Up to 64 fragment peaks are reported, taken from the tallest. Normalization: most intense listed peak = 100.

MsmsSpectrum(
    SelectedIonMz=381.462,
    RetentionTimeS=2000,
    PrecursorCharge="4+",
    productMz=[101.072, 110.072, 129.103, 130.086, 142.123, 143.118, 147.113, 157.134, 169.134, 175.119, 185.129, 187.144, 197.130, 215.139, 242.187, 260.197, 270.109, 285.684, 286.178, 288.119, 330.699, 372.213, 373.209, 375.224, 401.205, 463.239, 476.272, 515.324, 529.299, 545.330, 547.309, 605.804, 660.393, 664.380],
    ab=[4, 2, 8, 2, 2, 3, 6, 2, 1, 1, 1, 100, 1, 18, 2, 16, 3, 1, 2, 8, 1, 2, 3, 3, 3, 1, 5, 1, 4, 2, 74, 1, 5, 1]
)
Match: ALKDGLDQHPSITK
How sure: high, 90%
Mods: none
Theoretical neutral mass: 1521.8151 Da
Protein: PrkA family serine protein kinase (KB449_06955, A0ABT6TCZ9)
Observed mass: 1521.819 Da
Residues the ladder does not order: A1-L2, D4-L6, D7-H9, P10-T13
Assigned peaks: y1-H2O (129.10), y1 (147.11), immonium Q (101.07), y5 (545.33), a2 (157.13), immonium H (110.07), y1-NH3 (130.09), y8^2 (463.24), b2 (185.13), y11^2 (605.80), y6-H2O (664.38)

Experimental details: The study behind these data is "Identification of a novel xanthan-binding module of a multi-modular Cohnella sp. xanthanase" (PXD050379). The material is from Cohnella sp. The sample: strain: 56 VKM B-36720; genome: JAZDQE000000000; material: culture supernatant (secretome); extract: in-gel tryptic digest. Protein digestion was performed with trypsin. Recorded with HCD fragmentation (instrument: Q Exactive HF).